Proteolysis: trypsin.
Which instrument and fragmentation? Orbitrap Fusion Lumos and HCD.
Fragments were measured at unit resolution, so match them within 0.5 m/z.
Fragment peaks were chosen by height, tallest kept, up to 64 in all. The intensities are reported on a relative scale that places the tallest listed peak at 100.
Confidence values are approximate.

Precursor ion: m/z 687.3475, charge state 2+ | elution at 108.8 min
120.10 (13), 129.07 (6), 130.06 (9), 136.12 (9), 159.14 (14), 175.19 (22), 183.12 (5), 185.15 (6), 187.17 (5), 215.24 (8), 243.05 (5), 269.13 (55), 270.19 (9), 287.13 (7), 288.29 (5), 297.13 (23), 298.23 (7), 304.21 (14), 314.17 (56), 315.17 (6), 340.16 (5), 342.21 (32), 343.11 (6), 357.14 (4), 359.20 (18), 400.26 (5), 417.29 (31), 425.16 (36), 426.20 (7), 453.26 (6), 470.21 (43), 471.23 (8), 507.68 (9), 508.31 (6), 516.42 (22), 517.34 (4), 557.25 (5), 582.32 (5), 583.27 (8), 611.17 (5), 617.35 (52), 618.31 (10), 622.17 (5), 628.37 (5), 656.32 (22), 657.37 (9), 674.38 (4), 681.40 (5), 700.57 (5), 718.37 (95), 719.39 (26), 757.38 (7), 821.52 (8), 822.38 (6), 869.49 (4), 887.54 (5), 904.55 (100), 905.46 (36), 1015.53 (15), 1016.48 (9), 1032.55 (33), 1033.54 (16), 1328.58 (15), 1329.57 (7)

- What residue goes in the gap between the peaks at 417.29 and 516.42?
  Here the gap is 99.13, a match for valine (V) with its residue mass of 99.07.

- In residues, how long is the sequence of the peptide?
  10 residues.

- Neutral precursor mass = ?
  1372.680 Da; that is (m/z − 1.00728) times 2.

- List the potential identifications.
  C[Nethylmaleimide]LQWTTVIER
Match confidence: high
Also possible: n/a

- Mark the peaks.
  y1 175.19, y2 304.21, y3 417.29, y4 516.42, y5 617.35, y6 718.37, y7 904.55, y8 1032.55, b2 342.21, b3 470.21, b4 656.32, b5 757.38, y2-17 287.13, y3-17 400.26, y6-18 700.57, y7-17 887.54, y8-17 1015.53, b3-17 453.26, a2 314.17, a4 628.37, immonium W 159.14, b3 isotope 471.23, y4 isotope 517.34, y5 isotope 618.31, b4 isotope 657.37, y6 isotope 719.39, y7 isotope 905.46, y8-17 isotope 1016.48, y8 isotope 1033.54